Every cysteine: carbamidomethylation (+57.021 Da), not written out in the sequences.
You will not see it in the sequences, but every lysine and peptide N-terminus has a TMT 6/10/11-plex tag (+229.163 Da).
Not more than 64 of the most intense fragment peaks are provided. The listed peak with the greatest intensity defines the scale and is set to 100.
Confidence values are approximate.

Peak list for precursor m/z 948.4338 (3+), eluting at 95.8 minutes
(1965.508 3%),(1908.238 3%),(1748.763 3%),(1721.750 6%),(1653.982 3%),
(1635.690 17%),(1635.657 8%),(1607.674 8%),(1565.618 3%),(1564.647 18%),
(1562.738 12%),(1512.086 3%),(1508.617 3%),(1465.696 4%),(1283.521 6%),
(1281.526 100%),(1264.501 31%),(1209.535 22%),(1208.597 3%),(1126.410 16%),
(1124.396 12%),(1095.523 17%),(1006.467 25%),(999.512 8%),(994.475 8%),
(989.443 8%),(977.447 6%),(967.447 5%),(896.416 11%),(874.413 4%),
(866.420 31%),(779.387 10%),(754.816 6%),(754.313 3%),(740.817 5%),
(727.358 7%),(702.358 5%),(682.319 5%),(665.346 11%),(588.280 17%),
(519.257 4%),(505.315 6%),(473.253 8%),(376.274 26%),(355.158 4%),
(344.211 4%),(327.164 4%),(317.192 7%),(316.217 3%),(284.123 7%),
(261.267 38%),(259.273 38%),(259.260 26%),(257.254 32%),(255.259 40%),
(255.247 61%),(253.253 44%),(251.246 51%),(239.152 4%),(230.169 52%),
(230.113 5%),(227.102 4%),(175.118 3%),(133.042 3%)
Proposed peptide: NEDRFDCDPEGAITQSNCEK
Chance of being right: 99%
Formula: C110[13C]8H185N31[15N]2O44S2
Calculated mass: 2842.2904 Da
Backbone bonds with an ion: 16 of 19
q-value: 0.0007
From protein: P-type domain-containing protein (MGAL_10B065708, A0A8B6BVP7)
Protein positions: 103-122
Order not fixed by the main ion series: R4-D6, C7-D8
Ion assignments:
m/z 133.04: imm C(cam)
m/z 227.10: PE internal
m/z 230.11: TQ internal
m/z 230.17: tag ion
m/z 284.12: PEG internal
m/z 316.22: a1
m/z 344.21: b1
m/z 355.16: PEGA internal
m/z 376.27: y1
m/z 473.25: b2
m/z 505.32: y2
m/z 588.28: b3
m/z 665.35: y3
m/z 727.36: b4-17
m/z 754.31: b10^2
m/z 779.39: y4
m/z 866.42: y5
m/z 874.41: b5-17
m/z 977.45: y6-17
m/z 989.44: b15^2
m/z 994.48: y6
m/z 1006.47: b6
m/z 1095.52: y7
m/z 1208.60: y8
m/z 1264.50: b8-17
m/z 1281.53: b8
m/z 1465.70: y11
m/z 1564.65: b11
m/z 1635.69: b12
m/z 1748.76: b13

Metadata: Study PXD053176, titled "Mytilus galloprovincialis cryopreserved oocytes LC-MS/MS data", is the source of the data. The sample derives from Mytilus galloprovincialis. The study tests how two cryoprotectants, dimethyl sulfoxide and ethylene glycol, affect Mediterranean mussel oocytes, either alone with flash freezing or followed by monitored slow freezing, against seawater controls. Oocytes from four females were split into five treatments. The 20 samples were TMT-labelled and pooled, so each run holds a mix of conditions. Proteins were proteolysed with trypsin. The instrument used was LTQ Orbitrap Elite.